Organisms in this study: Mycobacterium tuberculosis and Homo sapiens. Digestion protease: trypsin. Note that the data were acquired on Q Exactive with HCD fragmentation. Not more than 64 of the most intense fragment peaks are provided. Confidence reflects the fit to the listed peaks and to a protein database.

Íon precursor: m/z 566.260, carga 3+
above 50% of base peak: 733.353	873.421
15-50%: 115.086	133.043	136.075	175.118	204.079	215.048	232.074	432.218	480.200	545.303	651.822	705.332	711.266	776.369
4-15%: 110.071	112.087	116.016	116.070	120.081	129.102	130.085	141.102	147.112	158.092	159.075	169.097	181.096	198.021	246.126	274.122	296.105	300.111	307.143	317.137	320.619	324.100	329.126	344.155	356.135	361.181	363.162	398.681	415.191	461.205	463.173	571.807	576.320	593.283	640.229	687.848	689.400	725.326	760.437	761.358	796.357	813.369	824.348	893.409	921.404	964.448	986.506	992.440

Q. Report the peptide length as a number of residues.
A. Peptide length = 14 residues.

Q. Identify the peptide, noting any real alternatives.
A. AC[Carbamidomethyl]YC[Carbamidomethyl]RIPAC[Carbamidomethyl]IAGER
Confidence: 0.99

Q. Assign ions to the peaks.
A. 112.087 is imm(R-NH3) | 133.043 is imm(C(cam)) | 136.075 is imm(Y) | 141.102 is internal PA-CO | 158.092 is y1-NH3 | 169.097 is internal PA | 175.118 is y1 | 181.096 is y3++ | 204.079 is a2 | 232.074 is b2 | 246.126 is internal C[Carbamidomethyl]I-CO | 274.122 is internal C[Carbamidomethyl]I | 296.105 is internal C[Carbamidomethyl]Y-CO | 317.137 is internal C[Carbamidomethyl]R | 324.100 is internal C[Carbamidomethyl]Y | 329.126 is internal PAC[Carbamidomethyl] | 344.155 is y3-NH3 | 356.135 is b5++ | 361.181 is y3 | 415.191 is y4-NH3 | 432.218 is y4 | 461.205 is b7++ | 480.200 is internal YC[Carbamidomethyl]R | 545.303 is y5 | 571.807 is y10++ | 593.283 is internal YC[Carbamidomethyl]RI | 640.229 is internal C[Carbamidomethyl]YC[Carbamidomethyl]R | 651.822 is y11++ | 705.332 is y6 | 711.266 is b5 | 733.353 is y12++ | 776.369 is y7 | 796.357 is a6 | 813.369 is y13++ | 824.348 is b6 | 873.421 is y8 | 893.409 is a7 | 921.404 is b7 | 964.448 is a8 | 986.506 is y9 | 992.440 is b8